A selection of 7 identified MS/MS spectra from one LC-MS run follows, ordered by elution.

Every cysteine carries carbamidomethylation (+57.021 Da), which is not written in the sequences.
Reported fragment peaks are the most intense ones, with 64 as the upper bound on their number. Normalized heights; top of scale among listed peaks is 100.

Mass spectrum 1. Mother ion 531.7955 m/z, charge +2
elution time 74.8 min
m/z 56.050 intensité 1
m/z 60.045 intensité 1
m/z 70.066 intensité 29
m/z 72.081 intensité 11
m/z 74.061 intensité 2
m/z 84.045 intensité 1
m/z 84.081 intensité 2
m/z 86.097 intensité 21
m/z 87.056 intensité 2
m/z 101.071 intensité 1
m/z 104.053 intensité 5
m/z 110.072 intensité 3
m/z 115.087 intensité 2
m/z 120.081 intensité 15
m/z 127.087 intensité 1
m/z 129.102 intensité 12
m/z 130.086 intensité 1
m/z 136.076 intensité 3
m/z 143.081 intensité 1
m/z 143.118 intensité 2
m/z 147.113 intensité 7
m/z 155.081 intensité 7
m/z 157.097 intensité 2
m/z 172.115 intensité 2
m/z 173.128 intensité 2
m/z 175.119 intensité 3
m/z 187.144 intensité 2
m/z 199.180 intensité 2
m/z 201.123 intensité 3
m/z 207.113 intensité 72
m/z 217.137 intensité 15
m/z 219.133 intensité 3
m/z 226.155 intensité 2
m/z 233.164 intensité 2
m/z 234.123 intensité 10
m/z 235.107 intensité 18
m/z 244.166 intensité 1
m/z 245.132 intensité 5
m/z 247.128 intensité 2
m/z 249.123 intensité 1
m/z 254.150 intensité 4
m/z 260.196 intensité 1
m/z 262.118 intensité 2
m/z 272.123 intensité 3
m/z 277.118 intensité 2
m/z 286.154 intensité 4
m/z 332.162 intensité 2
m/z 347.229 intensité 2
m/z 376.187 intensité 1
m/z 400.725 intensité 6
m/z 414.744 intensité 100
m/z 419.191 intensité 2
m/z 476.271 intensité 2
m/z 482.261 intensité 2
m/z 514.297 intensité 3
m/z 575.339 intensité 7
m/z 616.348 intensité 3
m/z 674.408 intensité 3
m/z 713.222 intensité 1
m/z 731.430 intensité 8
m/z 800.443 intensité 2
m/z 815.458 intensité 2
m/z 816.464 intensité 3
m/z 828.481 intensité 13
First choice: SFPGVVESLK
Assignment confidence: 99%
Peak assignments: y1 147.113, y2 260.196, y3 347.229, y4 476.271, y5 575.339, y6 674.408, y7 731.430, y8 828.481, y8^2 414.744, b2 235.107, b3 332.162, y1-H2O 129.102, y1-NH3 130.086, a1 60.045, a2 207.113, internal PG-CO 127.087, internal PG 155.081, internal GV 157.097, internal SL-CO 173.128, internal SL 201.123, internal PGV 254.150, internal PGVVE 482.261, immonium P 70.066, immonium V 72.081, immonium E-H2O 84.045, immonium K-NH3 84.081, immonium L/I 86.097, immonium F 120.081

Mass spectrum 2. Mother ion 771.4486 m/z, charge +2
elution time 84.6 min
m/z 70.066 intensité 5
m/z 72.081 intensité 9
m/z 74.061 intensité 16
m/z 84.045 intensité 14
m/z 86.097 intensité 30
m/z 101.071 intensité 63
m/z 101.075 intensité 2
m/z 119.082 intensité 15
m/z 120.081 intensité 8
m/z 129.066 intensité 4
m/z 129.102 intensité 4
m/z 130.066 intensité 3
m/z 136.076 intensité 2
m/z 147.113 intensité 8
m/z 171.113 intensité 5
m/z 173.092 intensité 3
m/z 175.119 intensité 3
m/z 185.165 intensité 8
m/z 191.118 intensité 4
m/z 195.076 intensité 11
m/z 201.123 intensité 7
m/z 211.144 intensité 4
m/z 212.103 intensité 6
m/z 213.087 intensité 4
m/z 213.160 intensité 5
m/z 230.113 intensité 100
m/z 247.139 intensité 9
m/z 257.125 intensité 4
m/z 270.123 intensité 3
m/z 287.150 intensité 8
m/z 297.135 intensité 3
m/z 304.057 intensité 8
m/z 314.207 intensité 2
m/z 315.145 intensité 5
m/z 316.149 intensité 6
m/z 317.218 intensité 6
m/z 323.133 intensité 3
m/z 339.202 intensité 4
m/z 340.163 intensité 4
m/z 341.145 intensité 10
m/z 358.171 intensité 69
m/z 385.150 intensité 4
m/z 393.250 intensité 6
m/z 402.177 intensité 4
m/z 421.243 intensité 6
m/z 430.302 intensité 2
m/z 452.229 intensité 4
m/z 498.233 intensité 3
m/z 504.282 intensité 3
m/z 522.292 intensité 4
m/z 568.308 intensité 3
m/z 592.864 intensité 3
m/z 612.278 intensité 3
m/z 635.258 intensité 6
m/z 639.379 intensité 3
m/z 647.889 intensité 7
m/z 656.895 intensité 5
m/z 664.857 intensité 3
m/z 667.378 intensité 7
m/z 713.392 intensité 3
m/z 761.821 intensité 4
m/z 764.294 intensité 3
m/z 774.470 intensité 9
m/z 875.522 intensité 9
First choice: TQQPLVTGTSVLGIK
Assignment confidence: 99%
Peak assignments: y1 147.113, y3 317.218, y4 430.302, y8 774.470, y9 875.522, y12^2 592.864, y13^2 656.895, b2 230.113, b3 358.171, b5 568.308, b6 667.378, y1-H2O 129.102, y13-H2O^2 647.889, b2-H2O 212.103, b2-NH3 213.087, b3-H2O 340.163, b3-NH3 341.145, a1 74.061, a6 639.379, internal LG 171.113, internal LV-CO 185.165, internal VT 201.123, internal PL 211.144, internal LV 213.160, internal QQ 257.125, internal LVT 314.207, internal QPL 339.202, immonium P 70.066, immonium V 72.081, immonium Q-NH3 84.045, immonium L/I 86.097, immonium Q 101.071

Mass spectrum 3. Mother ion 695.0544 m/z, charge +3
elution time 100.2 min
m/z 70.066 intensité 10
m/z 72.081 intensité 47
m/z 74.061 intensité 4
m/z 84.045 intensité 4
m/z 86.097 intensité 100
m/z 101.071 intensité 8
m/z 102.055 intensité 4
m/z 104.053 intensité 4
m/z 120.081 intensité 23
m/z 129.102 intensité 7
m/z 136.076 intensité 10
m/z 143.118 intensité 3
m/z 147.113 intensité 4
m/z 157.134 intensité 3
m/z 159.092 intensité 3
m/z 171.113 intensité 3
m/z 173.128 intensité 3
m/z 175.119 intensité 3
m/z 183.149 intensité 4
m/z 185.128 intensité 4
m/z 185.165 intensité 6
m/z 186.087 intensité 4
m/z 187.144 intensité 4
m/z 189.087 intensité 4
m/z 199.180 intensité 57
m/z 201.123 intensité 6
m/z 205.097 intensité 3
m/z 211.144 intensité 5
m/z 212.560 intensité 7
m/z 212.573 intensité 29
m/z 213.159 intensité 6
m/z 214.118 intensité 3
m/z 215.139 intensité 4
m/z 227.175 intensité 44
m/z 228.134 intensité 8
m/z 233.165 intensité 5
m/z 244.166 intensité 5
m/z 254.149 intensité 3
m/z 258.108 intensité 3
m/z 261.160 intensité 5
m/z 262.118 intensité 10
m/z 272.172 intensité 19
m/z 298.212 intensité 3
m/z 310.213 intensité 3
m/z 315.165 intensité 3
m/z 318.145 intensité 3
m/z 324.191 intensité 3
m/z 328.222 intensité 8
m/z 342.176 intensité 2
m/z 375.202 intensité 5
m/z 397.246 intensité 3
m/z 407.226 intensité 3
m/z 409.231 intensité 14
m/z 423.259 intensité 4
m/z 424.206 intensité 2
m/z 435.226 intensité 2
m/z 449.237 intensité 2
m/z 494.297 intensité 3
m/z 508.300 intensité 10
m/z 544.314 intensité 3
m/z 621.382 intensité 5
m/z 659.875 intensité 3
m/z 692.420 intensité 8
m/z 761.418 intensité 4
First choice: LLTSFGFGQVGGQVAIVHPR
Assignment confidence: 90%
Peak assignments: y1 175.119, y2 272.172, y3 409.231, y4 508.300, y5 621.382, y6 692.420, y15^2 761.418, b2 227.175, b3 328.222, b3-H2O 310.213, b4-H2O 397.246, b5-H2O 544.314, a2 199.180, internal VA-CO 143.118, internal AI-CO 157.134, internal VA 171.113, internal AI 185.128, internal IV-CO 185.165, internal GQ 186.087, internal LT-CO 187.144, internal TS 189.087, internal FG 205.097, internal IV 213.159, internal VGG 214.118, internal LT 215.139, internal QV 228.134, internal GFG 262.118, internal GQVG 342.176, internal LTSF 449.237, immonium P 70.066, immonium V 72.081, immonium T 74.061, immonium Q-NH3 84.045, immonium L/I 86.097, immonium Q 101.071, immonium F 120.081

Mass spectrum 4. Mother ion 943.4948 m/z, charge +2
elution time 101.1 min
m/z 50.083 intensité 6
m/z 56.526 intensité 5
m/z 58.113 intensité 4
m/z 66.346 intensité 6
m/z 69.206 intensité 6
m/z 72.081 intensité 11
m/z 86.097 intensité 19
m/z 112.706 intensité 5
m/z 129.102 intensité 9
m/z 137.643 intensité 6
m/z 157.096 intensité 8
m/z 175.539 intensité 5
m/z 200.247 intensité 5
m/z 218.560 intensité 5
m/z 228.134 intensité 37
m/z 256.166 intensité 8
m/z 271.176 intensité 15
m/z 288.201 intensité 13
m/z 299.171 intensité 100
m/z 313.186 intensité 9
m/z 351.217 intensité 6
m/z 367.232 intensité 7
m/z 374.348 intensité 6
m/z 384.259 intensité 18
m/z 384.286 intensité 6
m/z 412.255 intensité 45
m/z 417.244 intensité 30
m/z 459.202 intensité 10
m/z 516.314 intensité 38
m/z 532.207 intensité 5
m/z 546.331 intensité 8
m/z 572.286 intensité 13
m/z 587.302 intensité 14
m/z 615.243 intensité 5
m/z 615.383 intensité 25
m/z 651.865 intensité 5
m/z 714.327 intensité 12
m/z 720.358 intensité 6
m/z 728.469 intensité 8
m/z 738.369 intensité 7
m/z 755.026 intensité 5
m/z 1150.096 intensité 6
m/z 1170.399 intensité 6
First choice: GVAAICN[Deamidated]GGGAASAIVVERL
Assignment confidence: 90%
Peak assignments: y2 288.201, y3 417.244, y4 516.314, y5 615.383, y6 728.469, b2 157.096, b3 228.134, b4 299.171, b5 412.255, b6 572.286, y2-NH3 271.176, a2 129.102, a5 384.259, internal AAI 256.166, immonium V 72.081, immonium L/I 86.097

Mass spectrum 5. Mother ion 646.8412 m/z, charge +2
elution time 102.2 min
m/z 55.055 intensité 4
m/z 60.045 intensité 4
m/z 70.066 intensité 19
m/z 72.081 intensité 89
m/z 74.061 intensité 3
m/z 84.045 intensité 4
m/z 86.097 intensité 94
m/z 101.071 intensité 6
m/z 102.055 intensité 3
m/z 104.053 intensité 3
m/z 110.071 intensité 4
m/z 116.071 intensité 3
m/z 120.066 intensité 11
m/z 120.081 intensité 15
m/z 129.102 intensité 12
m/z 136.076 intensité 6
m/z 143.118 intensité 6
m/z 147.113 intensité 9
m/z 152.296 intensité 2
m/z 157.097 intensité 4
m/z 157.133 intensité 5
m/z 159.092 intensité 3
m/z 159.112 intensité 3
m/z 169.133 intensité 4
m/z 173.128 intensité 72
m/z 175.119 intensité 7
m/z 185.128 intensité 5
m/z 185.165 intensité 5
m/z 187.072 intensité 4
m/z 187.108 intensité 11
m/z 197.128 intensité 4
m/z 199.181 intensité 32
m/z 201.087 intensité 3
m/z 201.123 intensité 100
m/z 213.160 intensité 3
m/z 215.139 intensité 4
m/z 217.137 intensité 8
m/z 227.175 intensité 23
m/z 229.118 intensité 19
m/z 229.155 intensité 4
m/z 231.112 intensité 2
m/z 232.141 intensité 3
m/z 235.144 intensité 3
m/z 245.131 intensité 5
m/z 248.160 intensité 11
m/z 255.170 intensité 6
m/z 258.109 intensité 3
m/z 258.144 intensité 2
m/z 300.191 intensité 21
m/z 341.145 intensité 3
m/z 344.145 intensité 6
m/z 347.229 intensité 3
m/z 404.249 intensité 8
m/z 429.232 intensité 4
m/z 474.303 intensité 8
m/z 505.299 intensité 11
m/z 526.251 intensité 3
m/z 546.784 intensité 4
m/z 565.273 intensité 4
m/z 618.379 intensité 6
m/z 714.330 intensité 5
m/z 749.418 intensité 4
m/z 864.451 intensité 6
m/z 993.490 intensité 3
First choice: SLVEN[Deamidated]MITGVTK
Assignment confidence: 99%
Peak assignments: y1 147.113, y2 248.160, y3 347.229, y4 404.249, y5 505.299, y6 618.379, y7 749.418, y8 864.451, y9 993.490, y10^2 546.784, b2 201.123, b3 300.191, b4 429.232, y1-H2O 129.102, b5-H2O 526.251, a1 60.045, a2 173.128, internal GV 157.097, internal LV-CO 185.165, internal IT-H2O 197.128, internal LV 213.160, internal IT 215.139, internal MI-CO 217.137, internal VE 229.118, internal MI 245.131, internal TGV 258.144, internal VEN[Deamidated] 344.145, immonium V 72.081, immonium T 74.061, immonium E-H2O 84.045, immonium L/I 86.097, immonium E 102.055, immonium M 104.053

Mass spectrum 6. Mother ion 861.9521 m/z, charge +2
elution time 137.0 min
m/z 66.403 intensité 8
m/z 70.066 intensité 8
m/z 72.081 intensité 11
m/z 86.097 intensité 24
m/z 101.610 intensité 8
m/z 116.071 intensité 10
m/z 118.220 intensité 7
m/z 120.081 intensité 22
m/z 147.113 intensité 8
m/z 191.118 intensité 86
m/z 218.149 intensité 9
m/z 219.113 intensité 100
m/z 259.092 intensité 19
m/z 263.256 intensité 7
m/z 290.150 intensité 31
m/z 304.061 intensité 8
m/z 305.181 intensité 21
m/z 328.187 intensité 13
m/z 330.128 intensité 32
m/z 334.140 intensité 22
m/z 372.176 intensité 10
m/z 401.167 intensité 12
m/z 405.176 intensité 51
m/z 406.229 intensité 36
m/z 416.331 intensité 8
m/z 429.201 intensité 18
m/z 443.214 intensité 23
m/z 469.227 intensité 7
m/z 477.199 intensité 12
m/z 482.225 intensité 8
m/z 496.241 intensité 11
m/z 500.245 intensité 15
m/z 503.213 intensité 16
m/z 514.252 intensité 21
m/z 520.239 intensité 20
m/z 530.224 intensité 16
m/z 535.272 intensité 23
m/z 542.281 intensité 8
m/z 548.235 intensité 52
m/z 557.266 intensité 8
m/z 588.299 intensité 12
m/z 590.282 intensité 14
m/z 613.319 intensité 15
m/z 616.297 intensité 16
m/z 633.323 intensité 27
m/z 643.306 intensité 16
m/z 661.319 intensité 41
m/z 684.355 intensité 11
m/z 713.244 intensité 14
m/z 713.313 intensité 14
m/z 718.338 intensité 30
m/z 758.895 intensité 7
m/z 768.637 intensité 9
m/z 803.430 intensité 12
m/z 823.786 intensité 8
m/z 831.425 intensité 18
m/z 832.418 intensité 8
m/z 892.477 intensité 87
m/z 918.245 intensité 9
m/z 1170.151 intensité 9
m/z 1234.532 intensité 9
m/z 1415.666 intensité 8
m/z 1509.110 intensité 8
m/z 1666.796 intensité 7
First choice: AFADE[Methyl]LGIPFLETSAK
Assignment confidence: 90%
Peak assignments: y1 147.113, y2 218.149, y3 305.181, y4 406.229, y5 535.272, y8 892.477, b2 219.113, b3 290.150, b4 405.176, b5 548.235, b6 661.319, b7 718.338, b8 831.425, b5-H2O 530.224, b6-H2O 643.306, a2 191.118, a5 520.239, a6 633.323, a8 803.430, internal DE[Methyl] 259.092, internal ADE[Methyl] 330.128, internal FAD 334.140, internal DE[Methyl]L 372.176, internal DE[Methyl]LG 429.201, internal ADE[Methyl]L 443.214, internal FADE[Methyl] 477.199, internal PFLET 588.299, immonium P 70.066, immonium L/I 86.097, immonium F 120.081

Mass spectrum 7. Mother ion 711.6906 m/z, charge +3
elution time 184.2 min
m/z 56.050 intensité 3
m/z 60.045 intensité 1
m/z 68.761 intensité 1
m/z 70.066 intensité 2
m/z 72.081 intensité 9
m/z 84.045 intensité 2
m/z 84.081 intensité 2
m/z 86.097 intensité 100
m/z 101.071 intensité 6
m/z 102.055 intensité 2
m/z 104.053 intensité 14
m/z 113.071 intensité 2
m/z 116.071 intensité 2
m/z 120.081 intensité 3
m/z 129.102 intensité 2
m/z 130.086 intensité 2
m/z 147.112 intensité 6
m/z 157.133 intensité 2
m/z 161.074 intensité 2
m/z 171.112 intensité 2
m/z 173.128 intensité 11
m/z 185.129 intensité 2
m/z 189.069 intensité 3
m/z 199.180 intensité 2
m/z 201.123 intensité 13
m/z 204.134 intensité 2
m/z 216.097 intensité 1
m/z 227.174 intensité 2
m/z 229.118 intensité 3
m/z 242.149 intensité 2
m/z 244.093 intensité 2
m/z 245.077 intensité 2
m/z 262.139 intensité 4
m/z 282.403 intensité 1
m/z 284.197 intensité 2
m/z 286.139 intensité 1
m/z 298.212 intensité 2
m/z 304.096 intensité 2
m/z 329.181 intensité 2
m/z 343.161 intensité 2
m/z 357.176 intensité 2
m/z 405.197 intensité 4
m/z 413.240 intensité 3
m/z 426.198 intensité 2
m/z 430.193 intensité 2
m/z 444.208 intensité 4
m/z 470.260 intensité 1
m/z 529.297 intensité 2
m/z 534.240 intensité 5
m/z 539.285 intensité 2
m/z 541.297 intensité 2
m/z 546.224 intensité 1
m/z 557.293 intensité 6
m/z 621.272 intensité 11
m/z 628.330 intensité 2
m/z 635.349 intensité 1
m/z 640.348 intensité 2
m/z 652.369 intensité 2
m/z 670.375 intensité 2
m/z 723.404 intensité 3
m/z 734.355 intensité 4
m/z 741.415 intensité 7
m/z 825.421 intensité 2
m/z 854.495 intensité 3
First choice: SLQDIIAILGMDELSEE[Methyl]DK
Assignment confidence: 85%
Peak assignments: y1 147.112, y2 262.139, y3 405.197, y4 534.240, y5 621.272, y6 734.355, b2 201.123, b3 329.181, b4 444.208, b5 557.293, b6 670.375, b7 741.415, b8 854.495, y1-H2O 129.102, y1-NH3 130.086, b4-H2O 426.198, b5-H2O 539.285, b6-H2O 652.369, b7-H2O 723.404, a1 60.045, a2 173.128, a5 529.297, internal IA-CO 157.133, internal GM-CO 161.074, internal LG 171.112, internal IA 185.129, internal GM 189.069, internal II-CO 199.180, internal QD-CO 216.097, internal II 227.174, internal DI 229.118, internal LQ 242.149, internal QD 244.093, internal DE 245.077, internal ILG 284.197, internal IIA 298.212, internal GMD 304.096, internal LQD 357.176, internal DIIA 413.240, internal LQDI 470.260, immonium E-H2O 84.045, immonium K-NH3 84.081, immonium L/I 86.097, immonium Q 101.071, immonium E 102.055, immonium M 104.053

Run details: The sample analysed here came from Cryptococcus neoformans VNI. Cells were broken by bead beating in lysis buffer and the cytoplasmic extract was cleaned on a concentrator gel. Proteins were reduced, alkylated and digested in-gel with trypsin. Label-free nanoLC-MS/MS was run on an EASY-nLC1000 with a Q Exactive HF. The sample: strain: clinical isolate 2807 (VNI); material: cytoplasmic protein extract of yeast cells; medium: minimal medium. Peptides were produced with trypsin as the protease. Note that the instrument was Q Exactive HF.